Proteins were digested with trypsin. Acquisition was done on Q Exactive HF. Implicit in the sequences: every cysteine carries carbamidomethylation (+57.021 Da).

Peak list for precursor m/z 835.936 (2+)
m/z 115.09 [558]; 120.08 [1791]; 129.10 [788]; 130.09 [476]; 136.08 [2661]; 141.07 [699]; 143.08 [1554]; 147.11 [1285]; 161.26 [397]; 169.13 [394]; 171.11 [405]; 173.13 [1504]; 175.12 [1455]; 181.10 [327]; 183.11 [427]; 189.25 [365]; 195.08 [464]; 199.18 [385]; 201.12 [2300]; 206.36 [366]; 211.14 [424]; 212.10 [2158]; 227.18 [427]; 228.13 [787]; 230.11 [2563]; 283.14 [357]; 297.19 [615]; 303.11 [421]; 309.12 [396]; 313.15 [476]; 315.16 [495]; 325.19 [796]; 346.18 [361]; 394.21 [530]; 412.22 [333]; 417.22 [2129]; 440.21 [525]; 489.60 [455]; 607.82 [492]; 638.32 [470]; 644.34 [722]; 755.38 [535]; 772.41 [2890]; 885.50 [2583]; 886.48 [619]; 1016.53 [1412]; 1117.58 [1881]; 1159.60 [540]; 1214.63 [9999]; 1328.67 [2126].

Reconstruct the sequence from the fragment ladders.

Since the precursor at m/z 835.936 has charge 2+, its neutral mass is 1669.857 Da.

Take water plus a proton (19.018) as the start and read the y series from the C-terminus:
y1 175.12: +156.10 = R
y3 346.18: +171.06 = a mass that would fit G + N
y4 417.22: +71.04 = A
y6 644.34: +227.12 = a mass that would fit A + R, or L/I + N, or Q + V
y7 772.41: +128.07 = Q
y8 885.50: +113.09 = L/I
y9 1016.53: +131.03 = M
y10 1117.58: +101.05 = T
y11 1214.63: +97.05 = P
y12 1328.67: +114.04 = N
Subtracting the last y ion from MH+: 342.19 = a mass that would fit R + W

b ions, from the N-terminus, starting at a proton (1.007):
b2 143.08: +142.07 = perhaps A + A
b3 230.11: +87.03 = S

b 230.11 plus y 1328.67 differs from the neutral mass plus two protons by 113.09 = L/I

What the steps support is [142.07 Da]SLNPTMLQ[227.12 Da]A[171.06 Da]R; they leave the rest open. I and L are not distinguished.

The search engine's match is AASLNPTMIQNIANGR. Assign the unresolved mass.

142.07: AA, 142.074 by calculation
227.12: NI, 227.127 by calculation
171.06: NG, 171.064 by calculation
Calculated mass 1669.857 Da; observed 1669.857 Da.

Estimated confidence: secure
Ions assigned:
a2: 115.09
b2: 143.08
int(SL-CO): 173.13
y1: 175.12
int(SL-H2O): 183.11
int(SL): 201.12
b3-H2O: 212.10
int(LN): 228.13
b3: 230.11
int(NPT): 313.15
int(SLN): 315.16
b4-H2O: 325.19
y3: 346.18
int(SLNP): 412.22
y4: 417.22
b5-NH3: 440.21
y11(2+): 607.82
b7-NH3: 638.32
y6: 644.34
y7-NH3: 755.38
y7: 772.41
y8: 885.50
y9: 1016.53
y10: 1117.58
y11: 1214.63
y12: 1328.67